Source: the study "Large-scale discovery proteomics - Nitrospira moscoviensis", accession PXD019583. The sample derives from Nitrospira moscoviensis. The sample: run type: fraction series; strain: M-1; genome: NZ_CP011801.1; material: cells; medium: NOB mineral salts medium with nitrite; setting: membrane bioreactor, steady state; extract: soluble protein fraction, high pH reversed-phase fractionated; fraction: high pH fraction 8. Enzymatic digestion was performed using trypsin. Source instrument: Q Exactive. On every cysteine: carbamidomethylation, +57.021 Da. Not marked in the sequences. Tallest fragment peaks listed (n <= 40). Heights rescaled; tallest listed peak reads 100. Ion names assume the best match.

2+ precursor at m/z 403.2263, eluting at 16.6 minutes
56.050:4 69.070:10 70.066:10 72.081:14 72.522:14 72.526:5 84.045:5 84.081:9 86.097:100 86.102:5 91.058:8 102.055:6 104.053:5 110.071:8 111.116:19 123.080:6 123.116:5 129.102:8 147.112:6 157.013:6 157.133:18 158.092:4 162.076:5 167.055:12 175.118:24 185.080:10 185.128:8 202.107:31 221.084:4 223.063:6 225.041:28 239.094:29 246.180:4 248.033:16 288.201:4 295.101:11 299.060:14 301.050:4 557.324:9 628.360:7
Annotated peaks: 147.112: y1 +K; 246.180: y2 +V; 185.128: b2 +IA; 129.102: y1-H2O; 157.133: a2; 72.081: immonium V; 84.045: immonium E-H2O; 84.081: immonium K-NH3; 86.097: immonium L/I; 102.055: immonium E; 104.053: immonium M
Candidates: {"IAVEM[Oxidation]VK": "90%"}
PTMs: oxidation on M5
Molecular formula: C35H64N8O11S
Precursor error: -4.3 ppm
Protein: Pyruvate, phosphate dikinase (ppdK, A0A0K2GF53)
Location: 353-359
Observed mass: 804.438 Da